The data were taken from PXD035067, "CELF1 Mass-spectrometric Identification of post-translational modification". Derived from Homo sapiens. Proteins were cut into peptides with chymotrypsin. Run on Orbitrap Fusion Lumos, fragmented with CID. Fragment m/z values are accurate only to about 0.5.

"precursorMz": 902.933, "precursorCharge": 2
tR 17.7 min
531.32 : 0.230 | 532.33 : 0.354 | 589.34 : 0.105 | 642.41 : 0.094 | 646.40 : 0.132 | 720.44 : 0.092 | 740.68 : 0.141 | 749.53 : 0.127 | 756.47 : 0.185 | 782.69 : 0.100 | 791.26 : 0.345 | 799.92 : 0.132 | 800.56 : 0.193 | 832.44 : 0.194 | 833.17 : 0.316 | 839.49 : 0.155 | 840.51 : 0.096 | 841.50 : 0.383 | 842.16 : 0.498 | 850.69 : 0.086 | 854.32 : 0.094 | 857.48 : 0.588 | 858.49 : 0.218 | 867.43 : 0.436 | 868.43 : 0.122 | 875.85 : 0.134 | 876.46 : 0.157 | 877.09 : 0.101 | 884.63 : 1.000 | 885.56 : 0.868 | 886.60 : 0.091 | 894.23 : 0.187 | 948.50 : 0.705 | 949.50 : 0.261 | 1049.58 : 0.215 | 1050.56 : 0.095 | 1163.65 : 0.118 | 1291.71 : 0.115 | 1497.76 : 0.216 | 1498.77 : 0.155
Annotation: 948.50 y10 | 1049.58 y11 | 1163.65 y12 | 1291.71 y13 | 642.41 b8 | 756.47 b9 | 857.48 b10 | 1497.76 b17 | 589.34 y6-NH3 | 839.49 b10-H2O | 894.23 parent-H2O++ | 840.51 b10-H2O 13C | 858.49 b10 13C | 949.50 y10 13C | 1050.56 y11 13C | 1498.77 b17 13C
Putative IDs: {"AAAASAAQNTPSGTNALTTS": 0.90}
Modified residues: none | Formula: C72H121N23O31 | Calculated monoisotopic mass: 1803.8599 Da | Intensity explained: 36% | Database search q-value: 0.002 | Organism: Homo sapiens | Neutral mass: 1803.851 Da